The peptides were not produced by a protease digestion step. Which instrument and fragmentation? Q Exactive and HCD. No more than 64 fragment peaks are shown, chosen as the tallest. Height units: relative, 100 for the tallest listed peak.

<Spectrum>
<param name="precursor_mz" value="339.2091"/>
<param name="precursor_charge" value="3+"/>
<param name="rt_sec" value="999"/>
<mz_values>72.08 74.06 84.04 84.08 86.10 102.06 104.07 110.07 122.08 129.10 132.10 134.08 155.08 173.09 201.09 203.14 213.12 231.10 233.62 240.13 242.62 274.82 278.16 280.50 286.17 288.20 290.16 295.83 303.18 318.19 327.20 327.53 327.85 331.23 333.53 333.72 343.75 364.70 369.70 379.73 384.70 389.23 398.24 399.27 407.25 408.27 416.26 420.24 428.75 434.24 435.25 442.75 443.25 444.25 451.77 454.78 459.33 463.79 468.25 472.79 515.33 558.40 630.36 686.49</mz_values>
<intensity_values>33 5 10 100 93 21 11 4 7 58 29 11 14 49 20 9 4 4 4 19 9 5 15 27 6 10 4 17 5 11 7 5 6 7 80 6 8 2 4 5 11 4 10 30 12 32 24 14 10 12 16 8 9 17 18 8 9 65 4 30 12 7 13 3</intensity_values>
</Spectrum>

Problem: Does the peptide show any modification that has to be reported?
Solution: No.

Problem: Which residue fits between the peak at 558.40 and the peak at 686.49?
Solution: Observed difference: 128.09. Matching residue: lysine (K). Residue mass: 128.09.

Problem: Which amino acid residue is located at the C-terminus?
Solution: L/I, that is, leucine or isoleucine.

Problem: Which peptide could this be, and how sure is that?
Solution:
1) AEEKVKKAL, probability 98%

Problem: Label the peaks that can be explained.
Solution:
- 72.08: immonium V
- 84.04: immonium E-H2O
- 84.08: immonium K-NH3
- 86.10: immonium L/I
- 102.06: immonium E
- 132.10: y1
- 173.09: a2
- 201.09: b2
- 203.14: y2
- 331.23: y3
- 343.75: y6++
- 398.24: b7-H2O++
- 399.27: y7-H2O++
- 407.25: b7++
- 408.27: y7++
- 459.33: y4
- 463.79: y8-H2O++
- 472.79: y8++
- 558.40: y5
- 686.49: y6